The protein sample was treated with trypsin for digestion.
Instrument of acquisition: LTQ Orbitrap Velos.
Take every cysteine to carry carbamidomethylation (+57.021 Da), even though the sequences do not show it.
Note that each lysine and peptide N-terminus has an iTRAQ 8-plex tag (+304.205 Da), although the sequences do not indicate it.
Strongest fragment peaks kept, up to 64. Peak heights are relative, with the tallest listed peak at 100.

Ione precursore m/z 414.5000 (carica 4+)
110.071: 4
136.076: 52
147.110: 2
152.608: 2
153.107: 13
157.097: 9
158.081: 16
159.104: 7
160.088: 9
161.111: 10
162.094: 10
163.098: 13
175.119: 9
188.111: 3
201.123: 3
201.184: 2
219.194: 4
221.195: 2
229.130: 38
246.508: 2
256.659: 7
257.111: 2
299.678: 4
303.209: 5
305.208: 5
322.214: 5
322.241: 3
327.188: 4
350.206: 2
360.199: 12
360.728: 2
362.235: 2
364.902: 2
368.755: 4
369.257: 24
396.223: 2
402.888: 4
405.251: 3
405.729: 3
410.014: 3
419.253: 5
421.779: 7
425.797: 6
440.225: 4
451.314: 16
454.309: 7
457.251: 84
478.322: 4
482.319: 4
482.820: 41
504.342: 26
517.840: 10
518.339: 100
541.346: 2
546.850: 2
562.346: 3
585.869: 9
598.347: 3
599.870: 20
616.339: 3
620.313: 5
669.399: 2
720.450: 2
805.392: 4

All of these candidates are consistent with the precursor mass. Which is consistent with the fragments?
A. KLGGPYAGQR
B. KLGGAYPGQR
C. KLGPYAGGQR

Selected: B, KLGGAYPGQR.

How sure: 99%
Assigned peaks:
136.08 → imm. Y
175.12 → y1+
229.13 → y4++
360.20 → y3+
369.26 → b1++
425.80 → b2++
440.23 → y4-NH3+
454.31 → b3++
457.25 → y4+
482.82 → b4++
518.34 → b5++
599.87 → b6++
620.31 → y5+
805.39 → y8+